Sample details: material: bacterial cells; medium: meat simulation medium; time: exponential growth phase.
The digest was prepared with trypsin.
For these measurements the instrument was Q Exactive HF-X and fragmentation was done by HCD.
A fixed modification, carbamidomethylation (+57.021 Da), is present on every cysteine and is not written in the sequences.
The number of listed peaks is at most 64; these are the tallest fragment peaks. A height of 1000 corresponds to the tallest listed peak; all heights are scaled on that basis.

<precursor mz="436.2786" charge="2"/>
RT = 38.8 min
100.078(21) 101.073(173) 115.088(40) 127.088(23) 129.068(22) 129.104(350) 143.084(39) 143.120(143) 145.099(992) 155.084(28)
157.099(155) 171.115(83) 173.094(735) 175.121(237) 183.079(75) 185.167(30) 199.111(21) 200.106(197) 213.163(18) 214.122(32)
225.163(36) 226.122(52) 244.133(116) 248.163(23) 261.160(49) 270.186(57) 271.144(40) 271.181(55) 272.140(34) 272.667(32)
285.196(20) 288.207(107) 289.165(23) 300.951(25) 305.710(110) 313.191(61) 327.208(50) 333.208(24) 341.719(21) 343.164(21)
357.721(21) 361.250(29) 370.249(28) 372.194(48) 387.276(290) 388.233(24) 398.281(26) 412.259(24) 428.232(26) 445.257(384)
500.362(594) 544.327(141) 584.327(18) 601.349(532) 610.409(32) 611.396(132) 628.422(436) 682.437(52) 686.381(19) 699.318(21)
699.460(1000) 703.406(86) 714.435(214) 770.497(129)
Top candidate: TAAQIVLR
Conf.: 99%
Runners-up: none
Modifications: none
Elemental formula: C38H70N12O11
Mass error: +16.0 ppm
Intensity explained: 65%
Protein: Aldo/keto reductase (RAK27_15560, A0AAW9K955)
Position in protein: 214-221
Peak annotations: 101.073 [Imm-Q] | 115.088 [int AA-CO] | 143.084 [int AA] | 145.099 [a2+] | 155.084 [b2-H2O+] | 173.094 [b2+] | 175.121 [y1+] | 185.167 [int IV-CO] | 200.106 [int AQ] | 213.163 [int IV] | 226.122 [b3-H2O+] | 244.133 [b3+] | 271.144 [int AAQ] | 271.181 [y2-NH3+] | 288.207 [y2+] | 313.191 [int AQI] | 341.719 [y6-NH3++] | 370.249 [y3-NH3+] | 372.194 [b4+] | 387.276 [y3+] | 412.259 [int AQIV] | 500.362 [y4+] | 611.396 [y5-NH3+] | 628.422 [y5+] | 682.437 [y6-NH3+] | 699.460 [y6+] | 770.497 [y7+]